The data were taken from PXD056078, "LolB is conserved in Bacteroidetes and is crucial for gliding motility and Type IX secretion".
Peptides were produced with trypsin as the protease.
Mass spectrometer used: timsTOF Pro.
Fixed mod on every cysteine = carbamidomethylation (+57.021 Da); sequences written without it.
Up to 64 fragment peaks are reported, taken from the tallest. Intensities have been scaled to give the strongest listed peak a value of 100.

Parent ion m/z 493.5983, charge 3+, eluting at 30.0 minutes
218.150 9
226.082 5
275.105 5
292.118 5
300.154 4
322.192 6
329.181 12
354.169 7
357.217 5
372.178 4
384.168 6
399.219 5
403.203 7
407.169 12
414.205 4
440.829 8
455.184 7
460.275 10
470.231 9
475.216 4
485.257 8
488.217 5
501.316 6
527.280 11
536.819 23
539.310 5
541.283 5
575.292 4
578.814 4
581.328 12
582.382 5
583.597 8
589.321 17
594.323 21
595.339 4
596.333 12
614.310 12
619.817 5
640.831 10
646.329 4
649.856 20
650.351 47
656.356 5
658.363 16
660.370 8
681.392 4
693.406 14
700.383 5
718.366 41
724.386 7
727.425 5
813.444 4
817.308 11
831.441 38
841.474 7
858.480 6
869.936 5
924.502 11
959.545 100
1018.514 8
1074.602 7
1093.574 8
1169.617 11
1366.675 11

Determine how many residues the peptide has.
12 amino acid residues.

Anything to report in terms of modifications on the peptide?
Negative.

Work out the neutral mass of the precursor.
That works out to 1477.773 Da: (m/z − 1.00728) × 3.

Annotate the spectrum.
218.150 is y2+ +AK, 460.275 is y4+ +LE, 589.321 is y5+ +E, 718.366 is y6+ +E, 831.441 is y7+ +L, 959.545 is y8+ +K, 536.819 is y9++ +I, 594.323 is y10++ +D, 658.363 is y11++ +Q, 329.181 is y3-H2O+, 813.444 is y7-H2O+, 649.856 is y11-NH3++, 275.105 is b2-NH3+, 354.169 is int. LEE-H2O, 357.217 is int. DIK, 372.178 is int. LEE

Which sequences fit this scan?
YQDIKLEELEAK, 99%

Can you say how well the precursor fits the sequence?
Theoretical m/z 493.5961; mass error +4.5 ppm.